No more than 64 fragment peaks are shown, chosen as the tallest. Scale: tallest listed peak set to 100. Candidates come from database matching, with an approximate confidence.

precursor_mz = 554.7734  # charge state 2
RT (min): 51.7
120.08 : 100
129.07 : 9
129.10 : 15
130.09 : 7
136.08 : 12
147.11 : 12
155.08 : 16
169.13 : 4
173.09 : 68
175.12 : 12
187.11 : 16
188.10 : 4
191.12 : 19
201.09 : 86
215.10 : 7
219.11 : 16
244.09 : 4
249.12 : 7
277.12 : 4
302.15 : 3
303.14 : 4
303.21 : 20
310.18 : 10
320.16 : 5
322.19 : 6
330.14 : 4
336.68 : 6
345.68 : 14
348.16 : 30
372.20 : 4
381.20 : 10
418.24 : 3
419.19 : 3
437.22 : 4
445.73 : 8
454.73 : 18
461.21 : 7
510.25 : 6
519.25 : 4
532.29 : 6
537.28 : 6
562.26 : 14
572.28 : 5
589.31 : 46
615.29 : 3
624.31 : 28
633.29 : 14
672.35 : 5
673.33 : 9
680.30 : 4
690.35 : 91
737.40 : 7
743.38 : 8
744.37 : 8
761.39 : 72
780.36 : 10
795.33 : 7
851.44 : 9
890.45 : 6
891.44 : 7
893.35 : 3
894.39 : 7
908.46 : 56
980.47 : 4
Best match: GAENISNFTR
Probability correct: 98%
Formula: C46H73N15O17; Calculated mass: 1107.5309 Da; Error: +1.2 ppm; Matched intensity: 17%; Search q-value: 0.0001; Neutral mass: 1107.532 Da; Stretches of unproven order: G1-A2, N7-T9
Explained peaks:
| m/z | ion |
|---|---|
| 120.08 | imm(F) |
| 129.07 | b2 |
| 175.12 | y1 |
| 537.28 | y4 |
| 624.31 | y5 |
| 737.40 | y6 |
| 851.44 | y7 |
| 980.47 | y8 |

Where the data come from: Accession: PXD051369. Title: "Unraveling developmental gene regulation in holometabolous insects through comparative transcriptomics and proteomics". The sample originates from Bombyx mori. Sample conditions: material: whole animal; time: egg, freshly laid (white); stage: egg. The protease here was trypsin. Instrument: Orbitrap Exploris 480 (fragmentation by HCD).